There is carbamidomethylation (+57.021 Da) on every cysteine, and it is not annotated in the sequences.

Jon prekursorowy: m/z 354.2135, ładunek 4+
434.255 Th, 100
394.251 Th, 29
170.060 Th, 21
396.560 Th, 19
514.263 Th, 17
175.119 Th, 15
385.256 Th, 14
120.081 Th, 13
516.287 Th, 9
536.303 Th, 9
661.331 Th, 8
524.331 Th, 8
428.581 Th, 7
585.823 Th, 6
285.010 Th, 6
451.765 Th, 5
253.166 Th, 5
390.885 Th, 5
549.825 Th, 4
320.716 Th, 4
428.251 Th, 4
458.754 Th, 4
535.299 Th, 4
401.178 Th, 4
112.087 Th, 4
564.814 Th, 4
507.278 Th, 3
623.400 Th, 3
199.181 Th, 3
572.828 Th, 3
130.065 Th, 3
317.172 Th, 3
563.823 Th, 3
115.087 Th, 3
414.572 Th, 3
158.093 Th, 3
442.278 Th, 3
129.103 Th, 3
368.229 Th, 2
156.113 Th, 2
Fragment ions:
mz,ion
175.119,y1
385.256,y3
320.716,y5²⁺
394.251,y6²⁺
451.765,y7²⁺
516.287,y8²⁺
396.560,y9³⁺
434.255,y10³⁺
563.823,b9²⁺
158.093,y1-NH3
368.229,y3-NH3
524.331,y4-NH3
623.400,y5-NH3
507.278,y8-H2O²⁺
585.823,y9-NH3²⁺
199.181,a2
401.178,internal RED
514.263,internal LRED
112.087,Imm-R-NH3
120.081,Imm-F
ID: LLREDFVRPLR - 0.99
Theoretical neutral mass: 1412.8252 Da
Precursor mass error: -0.2 ppm
Bond coverage: 9 of 10
From protein: NFX1-type zinc finger-containing protein 1 (ZNFX1, Q9P2E3)
Protein positions: 375-385
Organism: Homo sapiens
Observed mass: 1412.825 Da

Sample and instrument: The sample under study is from Homo sapiens. Sample details: material: bladder tissue; method: LC-MS/MS, Q Exactive HF. Cleavage enzyme: trypsin. Peptide fragmentation: HCD.